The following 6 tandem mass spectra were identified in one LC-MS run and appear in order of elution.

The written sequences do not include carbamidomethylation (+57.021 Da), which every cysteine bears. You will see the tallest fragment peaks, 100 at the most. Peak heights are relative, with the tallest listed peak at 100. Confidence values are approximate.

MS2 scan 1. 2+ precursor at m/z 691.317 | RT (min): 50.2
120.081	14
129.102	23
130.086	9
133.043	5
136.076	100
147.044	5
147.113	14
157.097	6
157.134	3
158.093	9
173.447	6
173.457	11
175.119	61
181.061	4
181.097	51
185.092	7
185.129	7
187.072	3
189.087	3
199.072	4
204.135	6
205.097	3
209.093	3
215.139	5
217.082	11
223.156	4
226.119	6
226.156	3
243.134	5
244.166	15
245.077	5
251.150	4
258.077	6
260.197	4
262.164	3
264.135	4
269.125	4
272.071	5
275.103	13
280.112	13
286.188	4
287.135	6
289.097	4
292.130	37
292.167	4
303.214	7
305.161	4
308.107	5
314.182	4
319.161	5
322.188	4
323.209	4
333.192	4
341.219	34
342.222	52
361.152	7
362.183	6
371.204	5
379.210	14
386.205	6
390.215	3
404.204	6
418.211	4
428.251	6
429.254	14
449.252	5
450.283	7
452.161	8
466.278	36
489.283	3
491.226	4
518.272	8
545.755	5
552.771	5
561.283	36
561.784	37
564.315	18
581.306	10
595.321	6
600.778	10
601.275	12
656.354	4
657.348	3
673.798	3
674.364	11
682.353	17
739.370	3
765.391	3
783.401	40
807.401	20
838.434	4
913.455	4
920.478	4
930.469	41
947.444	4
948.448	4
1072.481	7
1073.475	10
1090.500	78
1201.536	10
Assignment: YQCFTTDYKR
Match probability: 99%
Runners-up: none found
Intensity explained: 49%; Bonds covered: 8 of 9; Protein: site-specific DNA-methyltransferase (adenine-specific) (HMPREF0397_1795, D5RF10); Observed mass: 1380.619 Da; Order not shown by the fragments: Y1-Q2
Fragment matches:
* 175.119 = y1
* 303.214 = y2
* 466.278 = y3
* 581.306 = y4
* 682.353 = y5
* 783.401 = y6
* 930.469 = y7
* 1090.500 = y8
* 545.755 = y8++
* 292.130 = b2
* 452.161 = b3
* 158.093 = y1-NH3
* 286.188 = y2-NH3
* 449.252 = y3-NH3
* 765.391 = y6-H2O
* 1072.481 = y8-H2O
* 1073.475 = y8-NH3
* 1201.536 = y9-NH3
* 600.778 = y9-H2O++
* 601.275 = y9-NH3++
* 275.103 = b2-NH3
* 264.135 = a2
* 189.087 = internal TD-CO
* 199.072 = internal TD-H2O
* 217.082 = internal TD
* 280.112 = internal CF-CO
* 289.097 = internal QC
* 292.167 = internal YK
* 308.107 = internal CF
* 120.081 = imm(F)
* 133.043 = imm(C(cam))
* 136.076 = imm(Y)

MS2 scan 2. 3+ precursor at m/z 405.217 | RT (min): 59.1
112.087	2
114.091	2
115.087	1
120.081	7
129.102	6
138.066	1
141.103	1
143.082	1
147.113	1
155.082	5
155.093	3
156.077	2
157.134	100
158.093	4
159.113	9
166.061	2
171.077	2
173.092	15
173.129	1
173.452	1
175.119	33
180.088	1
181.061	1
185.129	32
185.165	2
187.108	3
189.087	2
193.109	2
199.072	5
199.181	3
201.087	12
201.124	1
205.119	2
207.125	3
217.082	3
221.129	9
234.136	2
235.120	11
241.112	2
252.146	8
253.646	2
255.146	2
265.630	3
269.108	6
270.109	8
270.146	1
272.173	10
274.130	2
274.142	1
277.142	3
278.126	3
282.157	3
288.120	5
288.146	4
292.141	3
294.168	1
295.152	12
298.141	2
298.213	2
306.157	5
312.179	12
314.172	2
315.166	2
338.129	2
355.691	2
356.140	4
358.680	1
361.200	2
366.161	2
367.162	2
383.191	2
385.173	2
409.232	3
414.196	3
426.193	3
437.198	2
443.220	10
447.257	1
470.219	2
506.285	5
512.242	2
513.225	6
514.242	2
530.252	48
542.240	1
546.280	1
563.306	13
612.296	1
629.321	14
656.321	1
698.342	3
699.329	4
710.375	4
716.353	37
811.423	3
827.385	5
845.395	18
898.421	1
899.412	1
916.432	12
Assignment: AILAESVSMHR
Match probability: 99%
Runners-up: none found
Intensity explained: 73%; Bonds covered: 9 of 10; Protein: Acetate kinase (ackA, Q8RED7); Observed mass: 1212.629 Da; Order not shown by the fragments: A1-I2
Fragment matches:
* 175.119 = y1
* 312.179 = y2
* 443.220 = y3
* 530.252 = y4
* 265.630 = y4++
* 629.321 = y5
* 315.166 = y5++
* 716.353 = y6
* 358.680 = y6++
* 845.395 = y7
* 916.432 = y8
* 185.129 = b2
* 298.213 = b3
* 158.093 = y1-NH3
* 294.168 = y2-H2O
* 295.152 = y2-NH3
* 426.193 = y3-NH3
* 512.242 = y4-H2O
* 513.225 = y4-NH3
* 612.296 = y5-NH3
* 306.157 = y5-H2O++
* 698.342 = y6-H2O
* 699.329 = y6-NH3
* 827.385 = y7-H2O
* 414.196 = y7-H2O++
* 898.421 = y8-H2O
* 899.412 = y8-NH3
* 157.134 = a2
* 159.113 = internal SV-CO
* 173.092 = internal AE-CO
* 187.108 = internal SV
* 189.087 = internal ES-CO
* 199.072 = internal ES-H2O
* 201.087 = internal AE
* 217.082 = internal ES
* 241.112 = internal MH-CO
* 269.108 = internal MH
* 270.109 = internal AES-H2O
* 274.142 = internal SVS
* 288.120 = internal AES
* 314.172 = internal LAE
* 338.129 = internal SMH-H2O
* 356.140 = internal SMH
* 112.087 = imm(R-NH3)

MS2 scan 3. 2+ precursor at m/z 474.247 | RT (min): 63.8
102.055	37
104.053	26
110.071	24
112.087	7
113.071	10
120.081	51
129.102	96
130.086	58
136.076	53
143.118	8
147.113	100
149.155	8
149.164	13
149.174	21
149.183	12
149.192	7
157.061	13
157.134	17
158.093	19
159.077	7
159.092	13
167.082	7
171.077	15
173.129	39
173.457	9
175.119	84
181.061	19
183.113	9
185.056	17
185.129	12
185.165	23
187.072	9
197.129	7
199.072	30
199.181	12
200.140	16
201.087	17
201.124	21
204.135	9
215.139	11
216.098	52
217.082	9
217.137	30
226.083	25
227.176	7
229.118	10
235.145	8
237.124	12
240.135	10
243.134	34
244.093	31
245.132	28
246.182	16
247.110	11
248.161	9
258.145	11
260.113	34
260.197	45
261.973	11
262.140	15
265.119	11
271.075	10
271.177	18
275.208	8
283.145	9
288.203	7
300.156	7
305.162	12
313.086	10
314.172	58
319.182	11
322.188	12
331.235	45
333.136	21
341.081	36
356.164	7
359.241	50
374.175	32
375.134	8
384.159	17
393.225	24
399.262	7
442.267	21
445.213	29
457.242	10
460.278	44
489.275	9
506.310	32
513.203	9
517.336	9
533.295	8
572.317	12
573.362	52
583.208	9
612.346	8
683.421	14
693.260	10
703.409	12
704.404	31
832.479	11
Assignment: NEMLEAIK
Match probability: 99%
Runners-up: none found
Intensity explained: 37%; Bonds covered: 6 of 7; Protein: ATP--cob(I)alamin adenosyltransferase (HMPREF0397_1337, D5RDQ2); Observed mass: 946.479 Da; Order not shown by the fragments: N1-E2
Fragment matches:
* 147.113 = y1
* 260.197 = y2
* 331.235 = y3
* 460.278 = y4
* 573.362 = y5
* 704.404 = y6
* 244.093 = b2
* 375.134 = b3
* 129.102 = y1-H2O
* 130.086 = y1-NH3
* 442.267 = y4-H2O
* 226.083 = b2-H2O
* 216.098 = a2
* 314.172 = internal LEA
* 356.164 = internal EML-H2O
* 374.175 = internal EML
* 445.213 = internal MLEA
* 102.055 = imm(E)
* 104.053 = imm(M)

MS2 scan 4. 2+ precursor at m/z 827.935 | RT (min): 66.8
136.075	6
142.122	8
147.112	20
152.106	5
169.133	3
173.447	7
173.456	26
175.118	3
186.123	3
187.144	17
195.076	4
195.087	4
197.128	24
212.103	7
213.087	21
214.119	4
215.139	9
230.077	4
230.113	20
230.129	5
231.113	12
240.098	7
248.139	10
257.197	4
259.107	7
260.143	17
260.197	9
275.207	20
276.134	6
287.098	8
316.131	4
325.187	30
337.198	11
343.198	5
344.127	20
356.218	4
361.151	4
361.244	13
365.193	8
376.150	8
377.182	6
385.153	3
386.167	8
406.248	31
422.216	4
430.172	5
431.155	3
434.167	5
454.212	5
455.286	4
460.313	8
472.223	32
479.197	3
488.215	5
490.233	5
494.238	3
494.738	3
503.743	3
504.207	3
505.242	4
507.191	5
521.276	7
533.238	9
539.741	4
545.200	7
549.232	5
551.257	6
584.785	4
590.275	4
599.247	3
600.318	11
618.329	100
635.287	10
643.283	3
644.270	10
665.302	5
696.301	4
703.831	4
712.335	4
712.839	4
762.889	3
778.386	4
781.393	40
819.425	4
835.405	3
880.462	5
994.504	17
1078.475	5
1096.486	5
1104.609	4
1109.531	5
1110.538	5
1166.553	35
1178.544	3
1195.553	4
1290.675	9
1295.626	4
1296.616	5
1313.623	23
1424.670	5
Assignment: IGGHGEGGLGCTVVTLK
Match probability: 90%
Runners-up: none found
Intensity explained: 14%; Bonds covered: 11 of 16; Protein: Endonuclease MutS2 (mutS2, Q8RIK8); Observed mass: 1653.855 Da; Order not shown by the fragments: I1-H4, C11-T12
Fragment matches:
* 147.112 = y1
* 260.197 = y2
* 361.244 = y3
* 460.313 = y4
* 1104.609 = y11
* 1290.675 = y13
* 365.193 = b4
* 422.216 = b5
* 551.257 = b6
* 665.302 = b8
* 778.386 = b9
* 835.405 = b10
* 1096.486 = b12
* 1195.553 = b13
* 590.275 = b7-H2O
* 1078.475 = b12-H2O
* 539.741 = b12-H2O++
* 337.198 = a4
* 819.425 = precursor-NH3++
Further peaks fit a co-eluting peptide: LTQFGDNVYPDMKK (2+, m/z 828.41): b2 215.139, y2 275.207, b3 343.198, y3 406.248, y4 521.276, y5 618.329, y6 781.393, y7 880.462, y8 994.504, y9 1109.531, y10 1166.553, y11 1313.623

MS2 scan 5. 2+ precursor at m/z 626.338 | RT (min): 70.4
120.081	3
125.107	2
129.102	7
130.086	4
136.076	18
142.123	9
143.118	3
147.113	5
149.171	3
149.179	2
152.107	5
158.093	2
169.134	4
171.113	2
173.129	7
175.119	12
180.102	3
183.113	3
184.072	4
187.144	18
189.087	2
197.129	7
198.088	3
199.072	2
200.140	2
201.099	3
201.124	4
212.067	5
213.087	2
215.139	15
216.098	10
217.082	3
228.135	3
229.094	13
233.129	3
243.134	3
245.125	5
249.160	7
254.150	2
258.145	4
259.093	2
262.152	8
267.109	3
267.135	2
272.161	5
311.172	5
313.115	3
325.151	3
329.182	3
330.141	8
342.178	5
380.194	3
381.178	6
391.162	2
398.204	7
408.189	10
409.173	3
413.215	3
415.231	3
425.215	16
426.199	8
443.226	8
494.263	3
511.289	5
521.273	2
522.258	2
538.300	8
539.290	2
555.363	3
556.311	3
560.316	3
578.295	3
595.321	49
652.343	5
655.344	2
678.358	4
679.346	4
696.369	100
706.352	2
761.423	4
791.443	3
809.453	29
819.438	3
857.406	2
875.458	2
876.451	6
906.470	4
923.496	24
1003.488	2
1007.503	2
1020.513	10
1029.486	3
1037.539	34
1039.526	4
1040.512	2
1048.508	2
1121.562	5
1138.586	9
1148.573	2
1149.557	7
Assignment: LTNNLTGLYSR
Match probability: 99%
Runners-up: none found
Intensity explained: 71%; Bonds covered: 10 of 10; Protein: Putative mRNA interferase YoeB (HMPREF0397_0683, D5RBU8); Observed mass: 1250.661 Da; Order not shown by the fragments: none
Fragment matches:
* 175.119 = y1
* 262.152 = y2
* 425.215 = y3
* 538.300 = y4
* 595.321 = y5
* 696.369 = y6
* 809.453 = y7
* 923.496 = y8
* 1037.539 = y9
* 1138.586 = y10
* 215.139 = b2
* 329.182 = b3
* 443.226 = b4
* 556.311 = b5
* 158.093 = y1-NH3
* 245.125 = y2-NH3
* 408.189 = y3-NH3
* 521.273 = y4-NH3
* 578.295 = y5-NH3
* 678.358 = y6-H2O
* 679.346 = y6-NH3
* 791.443 = y7-H2O
* 906.470 = y8-NH3
* 1020.513 = y9-NH3
* 1121.562 = y10-NH3
* 197.129 = b2-H2O
* 311.172 = b3-H2O
* 426.199 = b4-NH3
* 187.144 = a2
* 415.231 = a4
* 143.118 = internal GL-CO
* 171.113 = internal GL
* 198.088 = internal TN-H2O
* 200.140 = internal NL-CO
* 201.099 = internal NN-CO
* 216.098 = internal TN
* 228.135 = internal NL
* 229.094 = internal NN
* 254.150 = internal LTG-H2O
* 272.161 = internal LTG
* 330.141 = internal TNN
* 342.178 = internal NNL
* 136.076 = imm(Y)

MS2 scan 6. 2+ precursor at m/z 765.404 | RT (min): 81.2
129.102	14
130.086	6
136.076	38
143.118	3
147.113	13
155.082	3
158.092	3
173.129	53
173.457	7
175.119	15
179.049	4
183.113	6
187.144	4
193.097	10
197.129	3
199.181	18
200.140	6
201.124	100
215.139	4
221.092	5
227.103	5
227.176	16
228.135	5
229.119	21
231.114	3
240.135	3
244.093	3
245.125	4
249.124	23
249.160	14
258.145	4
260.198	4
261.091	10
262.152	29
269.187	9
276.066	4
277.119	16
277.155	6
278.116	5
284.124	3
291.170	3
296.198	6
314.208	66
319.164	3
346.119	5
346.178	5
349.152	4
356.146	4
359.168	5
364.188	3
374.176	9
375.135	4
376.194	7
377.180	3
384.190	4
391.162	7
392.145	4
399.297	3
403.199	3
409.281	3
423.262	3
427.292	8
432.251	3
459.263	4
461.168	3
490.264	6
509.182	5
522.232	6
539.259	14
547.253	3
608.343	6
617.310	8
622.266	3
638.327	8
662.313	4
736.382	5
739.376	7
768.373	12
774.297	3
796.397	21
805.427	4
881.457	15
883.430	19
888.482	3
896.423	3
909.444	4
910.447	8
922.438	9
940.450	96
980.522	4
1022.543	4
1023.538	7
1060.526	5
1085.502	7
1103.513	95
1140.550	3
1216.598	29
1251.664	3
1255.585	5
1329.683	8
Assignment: SILLYGSGTVYNSR
Match probability: 99%
Runners-up: none found
Intensity explained: 68%; Bonds covered: 12 of 13; Protein: DNA polymerase III PolC-type (polC, D5RFY0); Observed mass: 1528.793 Da; Order not shown by the fragments: S1-I2
Fragment matches:
* 175.119 = y1
* 262.152 = y2
* 376.194 = y3
* 539.259 = y4
* 638.327 = y5
* 739.376 = y6
* 796.397 = y7
* 883.430 = y8
* 940.450 = y9
* 1103.513 = y10
* 1216.598 = y11
* 1329.683 = y12
* 201.124 = b2
* 314.208 = b3
* 427.292 = b4
* 158.092 = y1-NH3
* 245.125 = y2-NH3
* 359.168 = y3-NH3
* 522.232 = y4-NH3
* 922.438 = y9-H2O
* 1085.502 = y10-H2O
* 183.113 = b2-H2O
* 296.198 = b3-H2O
* 409.281 = b4-H2O
* 173.129 = a2
* 399.297 = a4
* 193.097 = internal YG-CO
* 199.181 = internal IL-CO
* 221.092 = internal YG
* 227.176 = internal IL
* 240.135 = internal GTV-H2O
* 249.160 = internal LY-CO
* 258.145 = internal GTV
* 277.155 = internal LY
* 278.116 = internal YN
* 346.178 = internal TVY-H2O
* 364.188 = internal TVY
* 377.180 = internal VYN
* 136.076 = imm(Y)

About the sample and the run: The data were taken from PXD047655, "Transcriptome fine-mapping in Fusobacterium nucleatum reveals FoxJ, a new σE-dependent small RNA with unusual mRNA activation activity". Source species: Fusobacterium nucleatum subsp. nucleatum ATCC 23726. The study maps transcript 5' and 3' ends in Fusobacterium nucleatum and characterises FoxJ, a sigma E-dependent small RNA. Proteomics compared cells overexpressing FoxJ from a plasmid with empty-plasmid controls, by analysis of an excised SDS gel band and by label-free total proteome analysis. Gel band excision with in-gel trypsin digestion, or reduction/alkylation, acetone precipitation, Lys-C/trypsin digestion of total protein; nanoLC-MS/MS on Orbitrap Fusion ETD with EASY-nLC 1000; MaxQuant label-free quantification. The sample: strain: ATCC 23726; material: cells; genome: NZ_CP028109.1. Digestion was done with trypsin. The spectra come from Orbitrap Fusion, and fragmentation was by HCD.